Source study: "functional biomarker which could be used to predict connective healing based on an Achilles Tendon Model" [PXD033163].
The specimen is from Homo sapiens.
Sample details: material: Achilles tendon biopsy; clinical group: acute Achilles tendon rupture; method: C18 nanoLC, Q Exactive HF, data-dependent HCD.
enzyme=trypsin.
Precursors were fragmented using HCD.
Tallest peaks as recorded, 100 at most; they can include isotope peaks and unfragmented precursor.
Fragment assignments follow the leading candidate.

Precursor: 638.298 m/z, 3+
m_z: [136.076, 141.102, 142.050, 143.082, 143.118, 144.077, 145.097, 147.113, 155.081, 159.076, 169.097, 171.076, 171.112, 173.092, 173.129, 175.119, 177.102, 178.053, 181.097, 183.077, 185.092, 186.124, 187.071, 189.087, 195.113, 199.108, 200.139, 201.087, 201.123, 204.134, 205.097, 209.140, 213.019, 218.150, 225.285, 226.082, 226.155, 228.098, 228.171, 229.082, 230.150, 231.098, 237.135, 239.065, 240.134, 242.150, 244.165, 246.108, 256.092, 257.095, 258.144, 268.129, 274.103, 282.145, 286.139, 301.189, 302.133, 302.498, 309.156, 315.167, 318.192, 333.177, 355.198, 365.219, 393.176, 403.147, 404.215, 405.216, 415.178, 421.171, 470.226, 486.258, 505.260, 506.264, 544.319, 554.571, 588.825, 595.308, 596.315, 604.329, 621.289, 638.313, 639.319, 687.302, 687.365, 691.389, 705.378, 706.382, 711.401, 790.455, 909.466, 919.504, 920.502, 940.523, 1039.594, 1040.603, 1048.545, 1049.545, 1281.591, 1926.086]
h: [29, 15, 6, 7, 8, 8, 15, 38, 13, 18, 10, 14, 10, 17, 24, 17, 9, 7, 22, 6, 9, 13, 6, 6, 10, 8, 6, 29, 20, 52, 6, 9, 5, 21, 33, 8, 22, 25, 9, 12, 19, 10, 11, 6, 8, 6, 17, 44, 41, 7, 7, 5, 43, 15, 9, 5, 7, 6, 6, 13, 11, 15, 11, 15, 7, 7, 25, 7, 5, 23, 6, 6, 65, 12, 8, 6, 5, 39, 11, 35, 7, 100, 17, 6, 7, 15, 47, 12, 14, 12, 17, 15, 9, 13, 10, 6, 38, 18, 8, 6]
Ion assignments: y(1) 147.113, y(2) 204.134, y(3) 333.177, y(4) 404.215, y(5) 505.260, y(6) 604.329, y(7) 705.378, y(9) 909.466, y(12) 1281.591, b(2) 274.103, b(3) 403.147, y(2)-H2O 186.124, y(3)-H2O 315.167, y(7)-H2O 687.365, b(2)-H2O 256.092, a(2) 246.108, TAE internal 302.133, GFTV internal 405.216, b(2)-H2O isotope 257.095, y(5) isotope 506.264, y(7) isotope 706.382
Candidate: (cam)-SEETKENEGFTVTAEGK, probability 0.75 or anything else, probability 0.25
Precursor neutral mass: 1911.872 Da